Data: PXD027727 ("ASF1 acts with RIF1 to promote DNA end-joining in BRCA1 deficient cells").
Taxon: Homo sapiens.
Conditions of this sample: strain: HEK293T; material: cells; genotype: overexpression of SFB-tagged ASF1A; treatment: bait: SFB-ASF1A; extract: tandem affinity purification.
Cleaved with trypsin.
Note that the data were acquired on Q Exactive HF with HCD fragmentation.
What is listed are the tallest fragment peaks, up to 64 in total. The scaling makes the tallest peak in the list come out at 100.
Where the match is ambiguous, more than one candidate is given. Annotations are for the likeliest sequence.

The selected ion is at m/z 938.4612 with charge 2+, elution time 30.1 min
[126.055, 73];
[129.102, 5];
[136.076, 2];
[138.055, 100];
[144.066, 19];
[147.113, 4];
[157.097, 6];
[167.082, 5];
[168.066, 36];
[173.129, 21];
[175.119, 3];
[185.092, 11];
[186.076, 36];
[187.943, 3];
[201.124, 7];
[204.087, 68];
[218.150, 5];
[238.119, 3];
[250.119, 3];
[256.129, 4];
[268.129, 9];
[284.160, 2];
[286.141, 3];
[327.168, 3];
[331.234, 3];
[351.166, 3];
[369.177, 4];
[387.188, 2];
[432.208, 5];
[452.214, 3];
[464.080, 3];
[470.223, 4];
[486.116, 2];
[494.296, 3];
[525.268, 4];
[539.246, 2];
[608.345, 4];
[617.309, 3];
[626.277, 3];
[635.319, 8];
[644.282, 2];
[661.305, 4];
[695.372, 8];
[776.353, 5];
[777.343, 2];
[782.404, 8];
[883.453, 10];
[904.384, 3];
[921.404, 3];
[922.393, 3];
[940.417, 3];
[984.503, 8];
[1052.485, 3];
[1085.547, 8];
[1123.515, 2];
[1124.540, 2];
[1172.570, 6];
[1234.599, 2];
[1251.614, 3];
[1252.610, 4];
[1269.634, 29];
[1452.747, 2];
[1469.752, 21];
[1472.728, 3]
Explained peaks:
138.055,oxonium HexNAc fragment
204.087,oxonium HexNAc
168.066,oxonium HexNAc-2H2O
186.076,oxonium HexNAc-H2O
1269.634,y12
173.129,a2
1469.752,Y0
144.066,oxonium HexNAc fragment
185.092,int. PS
883.453,y8
268.129,int. PST-H2O
1085.547,y10
695.372,y6
635.319,y12++
984.503,y9
782.404,y7
201.124,b2
157.097,int. PS-CO
1172.570,y11
167.082,int. PS-H2O
129.102,y1-H2O
218.150,y2
608.345,y5
147.113,y1
1252.610,b12
331.234,y3
494.296,y4
286.141,int. PST
1251.614,y12-H2O
136.076,Imm-Y
1234.599,b12-H2O
387.188,int. PSTT
284.160,int. VPS
Match: TVPSTTTSSNYLAK and O-linked sugar of composition HexNAc2 (+406.159 Da), position not fixed by the fragments
Probability: 0.90
Measured neutral mass: 1874.908 Da